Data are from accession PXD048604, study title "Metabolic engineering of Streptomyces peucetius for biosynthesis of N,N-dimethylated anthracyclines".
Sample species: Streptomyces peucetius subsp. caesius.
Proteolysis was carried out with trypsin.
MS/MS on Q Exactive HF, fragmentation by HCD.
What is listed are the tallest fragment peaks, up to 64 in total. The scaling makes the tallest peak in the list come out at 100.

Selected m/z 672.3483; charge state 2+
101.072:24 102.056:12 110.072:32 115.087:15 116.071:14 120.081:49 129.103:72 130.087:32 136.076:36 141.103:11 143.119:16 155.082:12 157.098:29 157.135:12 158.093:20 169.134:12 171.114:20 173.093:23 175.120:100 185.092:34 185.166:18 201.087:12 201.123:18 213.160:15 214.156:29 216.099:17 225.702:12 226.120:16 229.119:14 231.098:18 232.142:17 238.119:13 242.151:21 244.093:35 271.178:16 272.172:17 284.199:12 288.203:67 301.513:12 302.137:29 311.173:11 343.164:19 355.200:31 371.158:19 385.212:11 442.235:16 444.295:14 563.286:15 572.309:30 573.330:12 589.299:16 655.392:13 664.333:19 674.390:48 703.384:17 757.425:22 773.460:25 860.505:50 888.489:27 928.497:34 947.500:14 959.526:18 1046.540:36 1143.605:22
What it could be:
#1 AEPSADVTGLVER, 0.99
PTMs: none
Elemental formula: C56H94N16O22
Share of listed intensity explained: 27%
Bond coverage: 8 of 12
Order not shown by the fragments: A1-E2, G9-E12
Explained peaks: 175.120 [y1]; 674.390 [y6]; 1046.540 [y10]; 572.309 [y11^2]; 888.489 [y8]; 773.460 [y7]; 173.093 [a2]; 1143.605 [y11]; 158.093 [y1-17]; 371.158 [int(PSAD)]; 959.526 [y9]; 573.330 [y5]; 201.087 [b2]; 102.056 [imm(E)]; 385.212 [y3-18]